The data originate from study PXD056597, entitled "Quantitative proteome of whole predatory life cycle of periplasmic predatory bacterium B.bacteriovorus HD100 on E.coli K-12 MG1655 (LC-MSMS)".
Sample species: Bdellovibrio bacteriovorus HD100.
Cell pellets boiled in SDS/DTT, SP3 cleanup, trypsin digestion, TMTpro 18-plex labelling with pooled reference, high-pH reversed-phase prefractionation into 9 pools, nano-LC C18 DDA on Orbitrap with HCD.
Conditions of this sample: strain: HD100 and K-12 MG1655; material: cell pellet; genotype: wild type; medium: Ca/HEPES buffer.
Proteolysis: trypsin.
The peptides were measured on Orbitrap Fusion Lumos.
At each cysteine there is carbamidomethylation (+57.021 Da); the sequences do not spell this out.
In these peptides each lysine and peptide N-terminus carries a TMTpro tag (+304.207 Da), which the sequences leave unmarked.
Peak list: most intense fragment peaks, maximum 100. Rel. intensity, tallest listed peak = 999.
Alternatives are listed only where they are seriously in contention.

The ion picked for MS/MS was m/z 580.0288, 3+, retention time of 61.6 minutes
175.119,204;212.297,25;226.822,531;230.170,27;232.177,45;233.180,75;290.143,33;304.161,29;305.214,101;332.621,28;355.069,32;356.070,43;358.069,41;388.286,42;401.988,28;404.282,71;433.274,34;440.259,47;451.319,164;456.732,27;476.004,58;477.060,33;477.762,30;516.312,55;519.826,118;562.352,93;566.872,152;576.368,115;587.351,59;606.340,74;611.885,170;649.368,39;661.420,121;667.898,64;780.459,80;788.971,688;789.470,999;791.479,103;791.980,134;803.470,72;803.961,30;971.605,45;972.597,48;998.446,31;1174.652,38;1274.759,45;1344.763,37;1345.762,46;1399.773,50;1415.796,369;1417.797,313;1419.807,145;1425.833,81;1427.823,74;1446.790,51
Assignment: VSDKIAVIER - high, 99%
Theoretical neutral mass: 1737.0646 Da | Precursor error: +0.0 ppm | Protein's organism: Bdellovibrio bacteriovorus | Measured neutral mass: 1737.065 Da | Stretches of unproven order: S2-D3
Matched peaks:
| m/z | ion |
|---|---|
| 175.119 | y1+ |
| 304.161 | y2+ |
| 305.214 | intact tag |
| 404.282 | b1+ |
| 516.312 | y4+ |
| 519.826 | b4++ |
| 566.872 | y7++ |
| 576.368 | b5++ |
| 587.351 | y5+ |
| 606.340 | b3+ |
| 611.885 | b6++ |
| 661.420 | b7++ |
| 667.898 | y9++ |